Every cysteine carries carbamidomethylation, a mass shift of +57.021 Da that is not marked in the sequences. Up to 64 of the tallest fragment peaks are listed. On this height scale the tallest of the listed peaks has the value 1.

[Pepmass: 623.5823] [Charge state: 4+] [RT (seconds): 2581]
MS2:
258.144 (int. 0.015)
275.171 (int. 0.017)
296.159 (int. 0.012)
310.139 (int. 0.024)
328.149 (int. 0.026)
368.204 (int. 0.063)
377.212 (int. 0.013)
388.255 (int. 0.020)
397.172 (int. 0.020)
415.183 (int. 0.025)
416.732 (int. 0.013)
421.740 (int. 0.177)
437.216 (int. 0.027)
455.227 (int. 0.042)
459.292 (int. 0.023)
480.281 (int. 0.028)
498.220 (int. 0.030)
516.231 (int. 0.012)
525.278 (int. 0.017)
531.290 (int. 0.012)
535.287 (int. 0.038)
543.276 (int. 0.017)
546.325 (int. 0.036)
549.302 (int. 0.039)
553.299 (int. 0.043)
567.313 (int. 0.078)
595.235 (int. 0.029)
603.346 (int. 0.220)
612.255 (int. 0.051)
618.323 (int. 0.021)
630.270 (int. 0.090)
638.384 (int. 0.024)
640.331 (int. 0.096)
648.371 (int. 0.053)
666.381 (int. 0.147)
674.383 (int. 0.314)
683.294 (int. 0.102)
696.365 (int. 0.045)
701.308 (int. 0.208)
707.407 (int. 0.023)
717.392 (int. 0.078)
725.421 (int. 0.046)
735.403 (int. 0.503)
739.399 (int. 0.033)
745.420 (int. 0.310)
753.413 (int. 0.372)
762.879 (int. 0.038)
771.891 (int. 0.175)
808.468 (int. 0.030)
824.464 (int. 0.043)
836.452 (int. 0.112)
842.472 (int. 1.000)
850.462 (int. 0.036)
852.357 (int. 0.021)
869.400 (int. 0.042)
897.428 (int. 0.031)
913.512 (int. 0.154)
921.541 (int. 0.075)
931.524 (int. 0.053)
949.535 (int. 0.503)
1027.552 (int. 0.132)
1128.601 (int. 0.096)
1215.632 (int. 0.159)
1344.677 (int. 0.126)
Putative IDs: {"LPPTASVSPVPTESTNAPAAGSAIQK": "99%"}
Calculated monoisotopic mass: 2490.2966 Da
Error: +1.4 ppm
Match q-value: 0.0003
Species: Solanum tuberosum
Measured neutral mass: 2490.300 Da
Fragment assignments: 258.144 [y2-NH3], 275.171 [y2], 296.159 [int. PPT], 310.139 [int. PTE-H2O], 328.149 [int. PTE], 388.255 [y3], 415.183 [int. PTES], 421.740 [y9(2+)], 455.227 [int. PAAGSA], 459.292 [y4], 480.281 [b5], 516.231 [int. PTEST], 543.276 [int. PTASVS], 546.325 [y5], 549.302 [b6-H2O], 553.299 [int. PPTASV], 567.313 [b6], 603.346 [y6], 630.270 [int. PTESTN], 638.384 [a7], 648.371 [b7-H2O], 666.381 [b7], 674.383 [y7], 725.421 [a8], 735.403 [b8-H2O], 745.420 [y8], 753.413 [b8], 762.879 [y16-H2O(2+)], 771.891 [y16(2+)], 824.464 [y9-H2O], 842.472 [y9], 850.462 [b9], 913.512 [y10], 921.541 [a10], 931.524 [b10-H2O], 949.535 [b10], 1027.552 [y11], 1128.601 [y12], 1215.632 [y13], 1344.677 [y14]

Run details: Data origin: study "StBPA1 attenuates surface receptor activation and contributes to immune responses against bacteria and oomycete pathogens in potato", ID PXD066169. Origin (species): Solanum tuberosum. Recorded for this sample: material: recombinant protein (GST-StBPA) in vitro kinase reaction; treatment: MBP-StBAK1 kinase domain. The peptides come from proteins digested with trypsin. The spectra were recorded on Q Exactive.